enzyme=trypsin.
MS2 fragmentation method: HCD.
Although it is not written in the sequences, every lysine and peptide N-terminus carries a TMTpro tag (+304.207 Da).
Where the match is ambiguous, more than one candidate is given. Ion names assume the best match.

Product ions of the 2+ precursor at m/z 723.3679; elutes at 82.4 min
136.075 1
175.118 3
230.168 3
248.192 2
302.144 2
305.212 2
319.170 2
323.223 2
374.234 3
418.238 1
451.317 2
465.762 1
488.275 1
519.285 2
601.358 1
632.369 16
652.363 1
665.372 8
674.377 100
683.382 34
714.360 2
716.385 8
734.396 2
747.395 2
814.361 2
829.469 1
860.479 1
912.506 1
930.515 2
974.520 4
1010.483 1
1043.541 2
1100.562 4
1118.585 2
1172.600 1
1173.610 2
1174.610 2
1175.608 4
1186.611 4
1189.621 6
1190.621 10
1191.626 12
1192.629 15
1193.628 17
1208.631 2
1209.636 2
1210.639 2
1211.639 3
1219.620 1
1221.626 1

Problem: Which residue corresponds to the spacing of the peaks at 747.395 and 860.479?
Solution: It works out to 113.084, which fits leucine or isoleucine (L/I) (residue mass 113.084).

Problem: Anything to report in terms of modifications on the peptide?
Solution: Yes; phosphorylation on S1.

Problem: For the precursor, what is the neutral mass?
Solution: 1444.721 Da = 2 × (m/z − 1.00728).

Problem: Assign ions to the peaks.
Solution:
175.118  y1
319.170  y3
418.238  y4
519.285  y5
632.369  y6
747.395  y7
860.479  y8
974.520  y9
814.361  b4
302.144  y3-17
488.275  b2-98
601.358  b3-98
716.385  b4-98
829.469  b5-98
930.515  b6-98
1010.483  b6-18
674.377  prec-98(2+)
714.360  prec-18(2+)
305.212  intact tag

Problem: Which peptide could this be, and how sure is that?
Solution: S(ph)NLDITVGSR
Estimated probability: 99%

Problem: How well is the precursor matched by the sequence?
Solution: Using the theoretical m/z of 723.3697, one obtains an error of -2.4 ppm.

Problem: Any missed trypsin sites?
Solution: There are none.

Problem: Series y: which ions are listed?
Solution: y1, y3, y4, y5, y6, y7, y8 and y9.